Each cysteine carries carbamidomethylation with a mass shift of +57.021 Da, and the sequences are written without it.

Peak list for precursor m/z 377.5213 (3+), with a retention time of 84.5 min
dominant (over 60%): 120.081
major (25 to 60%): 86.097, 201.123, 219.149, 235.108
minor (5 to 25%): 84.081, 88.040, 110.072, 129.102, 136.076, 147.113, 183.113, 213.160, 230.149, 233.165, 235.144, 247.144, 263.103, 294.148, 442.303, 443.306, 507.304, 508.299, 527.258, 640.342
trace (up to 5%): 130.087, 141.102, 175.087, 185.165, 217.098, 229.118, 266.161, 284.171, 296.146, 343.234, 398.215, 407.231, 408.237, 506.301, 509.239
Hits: {"DLDFLENHK": "secure, 99%"}
PTMs: none
Calculated mass: 1129.5404 Da
Precursor mass error: +1.5 ppm
Share of listed intensity explained: 63%
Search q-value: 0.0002
From protein: PIPK domain-containing protein (ppk-1, O01759)
Taxon: Caenorhabditis elegans
Peak labels:
| m/z | ion |
|---|---|
| 147.113 | y1 |
| 284.171 | y2 |
| 398.215 | y3 |
| 527.258 | y4 |
| 640.342 | y5 |
| 229.118 | b2 |
| 129.102 | y1-H2O |
| 130.087 | y1-NH3 |
| 266.161 | y2-H2O |
| 88.040 | a1 |
| 201.123 | a2 |
| 235.108 | DF-CO internal |
| 263.103 | DF internal |
| 84.081 | Imm-K-NH3 |
| 86.097 | Imm-L/I |
| 110.072 | Imm-H |
| 120.081 | Imm-F |

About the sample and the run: Species listed for the study: Caenorhabditis elegans and Homo sapiens. Protein digestion was performed with trypsin. Run on Q Exactive HF, fragmented with HCD.